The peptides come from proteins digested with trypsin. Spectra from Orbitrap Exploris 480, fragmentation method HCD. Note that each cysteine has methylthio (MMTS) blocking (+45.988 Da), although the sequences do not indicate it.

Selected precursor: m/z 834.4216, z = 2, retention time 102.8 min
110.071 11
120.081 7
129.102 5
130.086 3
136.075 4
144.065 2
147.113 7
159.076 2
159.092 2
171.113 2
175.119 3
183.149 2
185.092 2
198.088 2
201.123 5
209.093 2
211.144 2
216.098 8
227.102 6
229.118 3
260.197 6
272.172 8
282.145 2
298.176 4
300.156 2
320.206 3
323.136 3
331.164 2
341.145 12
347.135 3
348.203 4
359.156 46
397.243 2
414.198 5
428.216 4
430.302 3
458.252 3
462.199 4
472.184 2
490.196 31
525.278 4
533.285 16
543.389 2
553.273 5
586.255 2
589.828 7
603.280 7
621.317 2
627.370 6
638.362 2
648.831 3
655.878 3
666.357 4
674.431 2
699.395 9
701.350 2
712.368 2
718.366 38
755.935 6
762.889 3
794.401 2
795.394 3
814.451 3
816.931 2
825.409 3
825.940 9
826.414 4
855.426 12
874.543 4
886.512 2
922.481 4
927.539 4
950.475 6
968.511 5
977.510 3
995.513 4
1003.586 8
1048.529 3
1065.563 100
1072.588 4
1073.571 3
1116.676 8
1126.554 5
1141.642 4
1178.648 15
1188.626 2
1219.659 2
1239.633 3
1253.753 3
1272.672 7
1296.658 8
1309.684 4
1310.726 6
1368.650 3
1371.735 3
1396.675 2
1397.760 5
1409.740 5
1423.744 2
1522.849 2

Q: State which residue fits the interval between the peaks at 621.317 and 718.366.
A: They sit 97.049 apart, and that matches proline (P) (residue mass 97.053).

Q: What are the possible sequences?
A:
#1 [Acetyl]-TTNMLPLHPYWPR, probability 0.99

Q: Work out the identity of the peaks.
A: {"175.119": "y1+", "272.172": "y2+", "458.252": "y3+", "621.317": "y4+", "718.366": "y5+", "855.426": "y6+", "428.216": "y6++", "968.511": "y7+", "1065.563": "y8+", "533.285": "y8++", "1178.648": "y9+", "589.828": "y9++", "1309.684": "y10+", "712.368": "y11++", "762.889": "y12++", "144.065": "b1+", "359.156": "b3+", "490.196": "b4+", "603.280": "b5+", "950.475": "b8+", "1396.675": "b11+", "1048.529": "y8-NH3+", "227.102": "b2-H2O+", "341.145": "b3-H2O+", "472.184": "b4-H2O+", "586.255": "b5-NH3+", "331.164": "a3+", "462.199": "a4+", "922.481": "a8+", "825.409": "precursor-H2O++", "183.149": "internal LP-CO", "198.088": "internal TN-H2O", "211.144": "internal LP", "216.098": "internal TN", "347.135": "internal TNM", "348.203": "internal PLH", "794.401": "internal PLHPYW", "110.071": "imm. H", "136.075": "imm. Y", "159.092": "imm. W"}
Probable co-eluting peptide: SALSGHLETVMLGLLK, charge 2, m/z 834.97; its peaks: y1+ 147.113, b2+ 159.076, y2+ 260.197, y4+ 430.302, y5+ 543.389, b6+ 553.273, b7+ 666.357, y6+ 674.431, b8+ 795.394, y8+ 874.543, b10+ 995.513, y9+ 1003.586, y10+ 1116.676, b11+ 1126.554, b12+ 1239.633, b13+ 1296.658, b14+ 1409.740